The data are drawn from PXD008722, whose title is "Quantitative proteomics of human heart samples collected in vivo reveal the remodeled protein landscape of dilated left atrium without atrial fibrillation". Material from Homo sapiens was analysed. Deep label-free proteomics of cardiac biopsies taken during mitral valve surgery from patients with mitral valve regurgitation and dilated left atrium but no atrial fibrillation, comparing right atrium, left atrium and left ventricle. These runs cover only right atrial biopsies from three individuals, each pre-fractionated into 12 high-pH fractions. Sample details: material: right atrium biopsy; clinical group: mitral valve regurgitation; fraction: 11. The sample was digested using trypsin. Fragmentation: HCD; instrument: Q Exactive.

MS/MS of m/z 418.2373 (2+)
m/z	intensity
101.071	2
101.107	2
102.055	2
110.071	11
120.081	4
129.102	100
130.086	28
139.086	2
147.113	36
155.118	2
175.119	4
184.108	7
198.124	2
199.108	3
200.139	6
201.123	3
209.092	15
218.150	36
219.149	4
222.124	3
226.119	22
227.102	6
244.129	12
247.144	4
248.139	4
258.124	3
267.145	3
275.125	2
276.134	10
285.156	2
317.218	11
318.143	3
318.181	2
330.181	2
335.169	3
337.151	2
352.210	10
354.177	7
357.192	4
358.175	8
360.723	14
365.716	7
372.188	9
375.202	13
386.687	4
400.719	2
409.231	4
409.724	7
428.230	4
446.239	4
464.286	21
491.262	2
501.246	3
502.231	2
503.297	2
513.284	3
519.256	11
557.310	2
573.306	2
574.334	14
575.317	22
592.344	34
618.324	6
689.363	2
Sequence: DKQFVAK [99%]
Modified residues: none
Calculated mass: 834.4600 Da
Mass error: +0.1 ppm
Bond coverage: 6 of 6
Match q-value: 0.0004
Protein match: Staphylococcal nuclease domain-containing protein 1 (SND1, Q7KZF4)
Location: 340-346
Taxon: Homo sapiens
Neutral mass: 834.460 Da
Order not shown by the fragments: none
Matched peaks: y1 (147.11) | y2 (218.15) | y3 (317.22) | y4 (464.29) | y5 (592.34) | y6++ (360.72) | b2 (244.13) | b3 (372.19) | b4 (519.26) | b5 (618.32) | b6 (689.36) | y1-H2O (129.10) | y1-NH3 (130.09) | y2-H2O (200.14) | y2-NH3 (201.12) | y5-NH3 (575.32) | y6-NH3++ (352.21) | b2-H2O (226.12) | b2-NH3 (227.10) | b3-H2O (354.18) | b4-H2O (501.25) | b4-NH3 (502.23) | a4 (491.26) | precursor-H2O++ (409.23) | precursor-NH3++ (409.72) | int FV-CO (219.15) | int FV (247.14) | int QF-CO (248.14) | int QF (276.13) | int FVA (318.18) | int QFV (375.20) | int QFVA (446.24) | int KQFV (503.30) | imm(Q) (101.07) | imm(K) (101.11) | imm(F) (120.08)